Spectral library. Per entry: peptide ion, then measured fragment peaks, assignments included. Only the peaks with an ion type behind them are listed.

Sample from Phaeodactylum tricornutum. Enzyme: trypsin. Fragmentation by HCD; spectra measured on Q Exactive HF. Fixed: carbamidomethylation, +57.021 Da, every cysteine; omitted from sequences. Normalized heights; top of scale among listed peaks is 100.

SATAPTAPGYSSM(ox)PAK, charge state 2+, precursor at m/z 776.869
127.086 | 4 (int PG-CO)
129.102 | 15 (y1-H2O+)
130.086 | 7 (y1-NH3+)
131.081 | 25 (a2+)
141.102 | 3 (int AP-CO)
147.113 | 14 (y1+)
155.081 | 16 (int PG)
159.076 | 23 (b2+)
169.097 | 9 (int AP)
171.113 | 13 (int PT-CO)
173.092 | 8 (int AT)
181.097 | 37 (int PT-H2O)
199.107 | 20 (int PT)
226.117 | 4 (int APG)
242.113 | 100 (b3-H2O+)
252.134 | 39 (int TAP-H2O)
260.124 | 30 (b3+)
270.145 | 16 (int TAP)
313.150 | 38 (b4-H2O+)
315.203 | 22 (y3+)
331.160 | 8 (b4+)
398.238 | 4 (y4-CH4SO+)
405.175 | 5 (int PGYS)
477.218 | 14 (y9++)
549.268 | 9 (y5+)
572.303 | 9 (y6-CH4SO+)
611.795 | 3 (y12++)
636.297 | 10 (y6+)
792.390 | 7 (y8-CH4SO+)
856.379 | 8 (y8+)
889.441 | 70 (y9-CH4SO+)
953.437 | 53 (y9+)
1024.473 | 11 (y10+)
1061.519 | 9 (y11-CH4SO+)
1125.521 | 4 (y11+)
1158.578 | 36 (y12-CH4SO+)
1222.583 | 18 (y12+)
Reliability: confident

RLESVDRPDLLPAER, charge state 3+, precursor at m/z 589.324
112.087 | 17 (R-NH3 immonium)
157.108 | 7 (y1-H2O+)
158.092 | 16 (y1-NH3+)
175.119 | 100 (y1+)
213.086 | 7 (int PD)
399.233 | 7 (b3+)
428.734 | 18 (b7++)
455.225 | 15 (y4-NH3+)
472.251 | 60 (y4+)
486.266 | 7 (b4+)
526.263 | 20 (b9-NH3++)
533.802 | 20 (y9++)
534.775 | 79 (b9++)
583.647 | 26 (precursor-NH3+++)
583.983 | 30 (precursor-NH3+++ 13C)
585.334 | 23 (b5+)
591.309 | 16 (b10++)
647.855 | 22 (b11++)
698.418 | 46 (y6+)
700.358 | 37 (b6+)
731.896 | 15 (b13++)
748.885 | 7 (y13++)
796.419 | 23 (b14++)
805.426 | 20 (y14++)
839.437 | 8 (b7-NH3+)
910.495 | 28 (y8+)
1051.511 | 18 (b9-NH3+)
Reliability: confident

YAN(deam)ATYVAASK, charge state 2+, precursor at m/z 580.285
129.102 | 19 (y1-H2O+)
130.086 | 8 (y1-NH3+)
136.076 | 100 (Y immonium)
147.113 | 12 (y1+)
207.113 | 35 (a2+)
234.145 | 7 (y2+)
235.108 | 9 (b2+)
270.107 | 4 (int N(deam)AT-H2O)
288.119 | 4 (int N(deam)AT)
305.182 | 7 (y3+)
329.183 | 4 (int VAAS)
334.176 | 2 (int YVA)
350.133 | 9 (b3+)
376.219 | 11 (y4+)
475.286 | 8 (y5+)
638.347 | 5 (y6+)
739.394 | 2 (y7+)
925.472 | 7 (y9+)
Reliability: confident